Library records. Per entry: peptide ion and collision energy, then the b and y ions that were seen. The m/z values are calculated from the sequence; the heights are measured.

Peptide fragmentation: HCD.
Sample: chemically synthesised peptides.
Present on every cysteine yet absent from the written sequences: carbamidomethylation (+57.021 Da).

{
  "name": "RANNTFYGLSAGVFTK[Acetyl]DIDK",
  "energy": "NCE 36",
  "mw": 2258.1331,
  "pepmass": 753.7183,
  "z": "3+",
  "ions": [[147.113,19,"y1"],[262.140,13,"y2"],[279.143,3,"b5(2+)"],[375.224,11,"y3"],[456.231,3,"b4"],[490.251,20,"y4"],[519.262,3,"b9(2+)"],[557.279,18,"b5"],[660.356,29,"y5"],[676.341,16,"b13(2+)"],[704.347,59,"b6"],[761.404,42,"y6"],[867.411,26,"b7"],[908.472,49,"y7"],[924.432,100,"b8"],[1007.541,10,"y8"],[1037.516,13,"b9"],[1064.562,31,"y9"],[1124.548,4,"b10"],[1135.599,10,"y10"],[1222.631,14,"y11"],[1252.607,22,"b12"]]
}

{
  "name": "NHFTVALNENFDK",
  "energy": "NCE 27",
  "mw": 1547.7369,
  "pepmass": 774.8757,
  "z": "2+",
  "ions": [[147.113,6,"y1"],[252.109,100,"b2"],[262.140,8,"y2"],[399.178,42,"b3"],[409.208,5,"y3"],[500.225,14,"b4"],[523.251,9,"y4"],[599.294,8,"b5"],[644.309,3,"b11(2+)"],[652.294,6,"y5"],[670.331,12,"b6"],[717.854,22,"y12(2+)"],[783.415,9,"b7"],[879.421,19,"y7"],[897.458,3,"b8"],[950.458,44,"y8"],[1026.500,5,"b9"],[1049.526,23,"y9"],[1140.543,3,"b10"],[1150.574,56,"y10"],[1287.612,3,"b11"],[1297.642,55,"y11"],[1402.639,3,"b12"]]
}

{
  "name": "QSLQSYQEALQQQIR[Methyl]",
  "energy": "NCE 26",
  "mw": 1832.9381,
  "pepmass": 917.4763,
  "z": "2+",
  "ions": [[189.135,37,"y1"],[216.098,26,"b2"],[302.219,23,"y2"],[329.182,49,"b3"],[430.277,34,"y3"],[457.241,31,"b4"],[544.273,13,"b5"],[558.336,61,"y4"],[564.312,2,"y9(2+)"],[645.844,3,"y10(2+)"],[686.394,90,"y5"],[707.336,16,"b6"],[753.389,15,"y12(2+)"],[799.478,68,"y6"],[809.931,19,"y13(2+)"],[835.394,10,"b7"],[870.516,88,"y7"],[964.437,10,"b8"],[999.558,87,"y8"],[1035.474,11,"b9"],[1127.617,100,"y9"],[1148.558,10,"b10"],[1276.617,5,"b11"],[1290.680,53,"y10"],[1377.712,81,"y11"],[1404.675,3,"b12"],[1505.771,24,"y12"],[1532.734,2,"b13"],[1618.855,4,"y13"],[1645.818,1,"b14"]]
}

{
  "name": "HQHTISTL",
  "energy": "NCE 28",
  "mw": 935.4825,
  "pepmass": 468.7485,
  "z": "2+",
  "ions": [[132.102,72,"y1"],[233.150,100,"y2"],[252.619,34,"b4(2+)"],[266.125,23,"b2"],[309.161,57,"b5(2+)"],[320.182,23,"y3"],[352.677,65,"b6(2+)"],[403.201,40,"b7(2+)"],[504.231,53,"b4"],[617.315,62,"b5"],[671.372,2,"y6"],[704.347,26,"b6"],[799.431,2,"y7"],[805.395,5,"b7"]]
}

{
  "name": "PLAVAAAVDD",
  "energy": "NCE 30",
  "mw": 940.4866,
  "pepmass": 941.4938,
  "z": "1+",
  "ions": [[211.144,30,"b2"],[249.072,4,"y2"],[282.181,100,"b3"],[348.140,4,"y3"],[381.250,63,"b4"],[452.287,55,"b5"],[490.214,3,"y5"],[523.324,71,"b6"],[594.361,61,"b7"],[693.429,10,"b8"],[808.456,3,"b9"]]
}

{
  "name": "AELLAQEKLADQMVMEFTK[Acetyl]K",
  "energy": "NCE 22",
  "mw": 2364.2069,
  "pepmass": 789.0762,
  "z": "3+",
  "ions": [[147.113,13,"y1"],[201.087,15,"b2"],[314.171,26,"b3"],[317.218,8,"y2"],[413.212,7,"y6(2+)"],[418.266,12,"y3"],[427.255,17,"b4"],[462.747,7,"y7(2+)"],[528.267,4,"y8(2+)"],[565.334,23,"y4"],[592.296,5,"y9(2+)"],[626.351,12,"b6"],[649.810,7,"y10(2+)"],[655.851,78,"b12(2+)"],[694.377,34,"y5"],[721.371,55,"b13(2+)"],[755.393,7,"b7"],[770.906,55,"b14(2+)"],[805.918,7,"y13(2+)"],[825.417,100,"y6"],[836.426,7,"b15(2+)"],[870.439,14,"y14(2+)"],[900.947,6,"b16(2+)"],[924.486,56,"y7"],[934.468,27,"y15(2+)"],[969.987,78,"y16(2+)"],[996.572,6,"b9"],[1026.529,39,"y17(2+)"],[1055.526,21,"y8"],[1067.609,16,"b10"],[1083.071,24,"y18(2+)"],[1182.636,6,"b11"],[1183.585,7,"y9"],[1310.695,13,"b12"],[1441.736,7,"b13"]]
}

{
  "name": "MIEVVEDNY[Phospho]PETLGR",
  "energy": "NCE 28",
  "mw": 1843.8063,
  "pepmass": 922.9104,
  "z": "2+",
  "ions": [[175.119,8,"y1"],[232.140,26,"y2"],[245.132,57,"b2"],[345.224,8,"y3"],[374.174,100,"b3"],[446.272,7,"y4"],[473.243,61,"b4"],[572.311,6,"b5"],[672.367,75,"y6"],[915.397,8,"y7"],[1029.440,35,"y8"],[1144.467,63,"y9"],[1273.510,56,"y10"],[1372.578,73,"y11"],[1471.646,11,"y12"]]
}

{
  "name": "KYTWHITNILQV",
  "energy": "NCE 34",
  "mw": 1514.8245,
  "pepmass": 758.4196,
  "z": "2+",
  "ions": [[118.086,17,"y1"],[246.145,49,"y2"],[292.166,10,"b2"],[359.229,9,"y3"],[393.213,7,"b3"],[415.221,6,"b6(2+)"],[465.745,17,"b7(2+)"],[522.767,100,"b8(2+)"],[579.309,89,"b9(2+)"],[635.851,18,"b10(2+)"],[699.880,5,"b11(2+)"],[716.352,31,"b5"],[829.436,38,"b6"],[930.483,14,"b7"],[1044.526,48,"b8"],[1157.610,49,"b9"],[1270.694,35,"b10"]]
}

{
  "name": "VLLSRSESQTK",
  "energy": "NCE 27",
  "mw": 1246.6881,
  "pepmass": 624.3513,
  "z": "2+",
  "ions": [[147.113,79,"y1"],[213.160,79,"b2"],[248.160,87,"y2"],[463.251,50,"y4"],[518.275,57,"y9(2+)"],[551.299,12,"b10(2+)"],[574.817,52,"y10(2+)"],[679.326,18,"y6"],[785.452,57,"b7"],[872.484,33,"b8"],[922.459,18,"y8"],[1000.542,100,"b9"],[1035.543,74,"y9"],[1101.590,67,"b10"]]
}

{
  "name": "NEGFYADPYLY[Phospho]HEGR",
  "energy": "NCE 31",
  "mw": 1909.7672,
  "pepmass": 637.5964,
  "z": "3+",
  "ions": [[175.119,11,"y1"],[232.140,5,"y2"],[244.093,27,"b2"],[301.114,15,"b3"],[361.183,5,"y3"],[427.681,2,"y6(2+)"],[498.242,9,"y4"],[509.213,7,"y7(2+)"],[557.740,100,"y8(2+)"],[615.253,15,"y9(2+)"],[650.772,16,"y10(2+)"],[741.272,18,"y5"],[834.348,7,"y13(2+)"],[854.356,17,"y6"],[1017.419,8,"y7"],[1114.472,42,"y8"],[1229.499,10,"y9"],[1300.536,7,"y10"]]
}